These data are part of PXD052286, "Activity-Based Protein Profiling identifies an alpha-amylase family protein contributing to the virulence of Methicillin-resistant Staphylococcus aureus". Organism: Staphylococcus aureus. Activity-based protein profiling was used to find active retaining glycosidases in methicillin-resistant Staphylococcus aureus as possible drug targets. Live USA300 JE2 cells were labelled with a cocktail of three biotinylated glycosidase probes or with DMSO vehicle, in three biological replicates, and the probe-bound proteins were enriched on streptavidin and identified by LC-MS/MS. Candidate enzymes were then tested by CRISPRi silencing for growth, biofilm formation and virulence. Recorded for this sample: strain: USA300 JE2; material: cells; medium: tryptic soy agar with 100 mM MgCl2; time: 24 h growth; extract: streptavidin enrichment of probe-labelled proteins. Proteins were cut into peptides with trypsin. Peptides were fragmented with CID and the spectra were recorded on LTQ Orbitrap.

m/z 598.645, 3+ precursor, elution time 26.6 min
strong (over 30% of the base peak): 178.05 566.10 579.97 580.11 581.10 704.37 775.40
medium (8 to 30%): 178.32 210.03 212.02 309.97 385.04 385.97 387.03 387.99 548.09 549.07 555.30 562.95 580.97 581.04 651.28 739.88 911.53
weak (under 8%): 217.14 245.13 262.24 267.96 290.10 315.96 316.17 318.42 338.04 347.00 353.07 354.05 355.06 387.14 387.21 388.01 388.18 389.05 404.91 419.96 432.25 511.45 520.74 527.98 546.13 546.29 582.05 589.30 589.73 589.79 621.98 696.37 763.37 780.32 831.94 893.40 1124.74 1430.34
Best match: MIAAPEGGAQTHLDALAK, probability 60%
Measured neutral mass: 1792.913 Da
Fragment ions: 704.37 -> y14++, 739.88 -> y15++, 775.40 -> y16++, 831.94 -> y17++, 245.13 -> b2, 316.17 -> b3, 387.21 -> b4, 217.14 -> a2